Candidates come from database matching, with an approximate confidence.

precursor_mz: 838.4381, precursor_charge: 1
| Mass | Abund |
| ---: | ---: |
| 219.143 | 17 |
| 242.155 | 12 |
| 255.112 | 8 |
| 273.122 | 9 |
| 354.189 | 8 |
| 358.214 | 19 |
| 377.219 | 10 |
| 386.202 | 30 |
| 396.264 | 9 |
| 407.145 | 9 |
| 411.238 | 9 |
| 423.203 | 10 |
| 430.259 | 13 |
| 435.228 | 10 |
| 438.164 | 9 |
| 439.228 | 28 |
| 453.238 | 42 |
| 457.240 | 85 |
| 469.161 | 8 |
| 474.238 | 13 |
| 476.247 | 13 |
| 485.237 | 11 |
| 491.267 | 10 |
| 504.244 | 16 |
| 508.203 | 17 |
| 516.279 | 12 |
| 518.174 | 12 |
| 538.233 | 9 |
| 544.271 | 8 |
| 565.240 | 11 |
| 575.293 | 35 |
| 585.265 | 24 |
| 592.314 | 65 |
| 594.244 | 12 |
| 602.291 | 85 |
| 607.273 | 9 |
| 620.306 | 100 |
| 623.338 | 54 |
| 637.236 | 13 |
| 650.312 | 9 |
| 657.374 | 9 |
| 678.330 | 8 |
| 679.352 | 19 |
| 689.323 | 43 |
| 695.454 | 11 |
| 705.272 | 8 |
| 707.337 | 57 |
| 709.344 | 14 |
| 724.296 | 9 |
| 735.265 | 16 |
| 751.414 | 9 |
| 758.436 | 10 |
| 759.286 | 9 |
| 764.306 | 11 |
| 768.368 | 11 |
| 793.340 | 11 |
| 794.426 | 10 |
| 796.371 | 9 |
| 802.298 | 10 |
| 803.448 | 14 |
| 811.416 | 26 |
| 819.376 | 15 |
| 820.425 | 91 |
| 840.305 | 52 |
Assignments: y4 at 453.238 | y6 +GI at 623.338 | y7 +Q at 751.414 | b3 +SQG at 273.122 | b4 +I at 386.202 | b5 +A at 457.240 | b6 +Y at 620.306 | b7 +S at 707.337 | y4-H2O at 435.228 | b5-H2O at 439.228 | b6-H2O at 602.291 | b7-H2O at 689.323 | a4 at 358.214 | a6 at 592.314 | a7 at 679.352 | precursor-H2O at 820.425 | GIA internal at 242.155
Possible identities:
* SQGIAYSI (confident, 99%)
Formula: C37H59N9O13; Precursor mass error: +9.1 ppm; Matched intensity: 55%; Cleavages seen: 7 of 7; Protein's organism: Homo sapiens

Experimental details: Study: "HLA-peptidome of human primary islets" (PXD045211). The sample was taken from Homo sapiens. Sample conditions: material: pancreatic islets; clinical group: non-diabetic donor; treatment: none (untreated); extract: HLA class I-bound peptides (W6/32 immunoprecipitation). Note that the peptides were measured with no protease digestion. Tandem mass spectra were obtained on timsTOF SCP.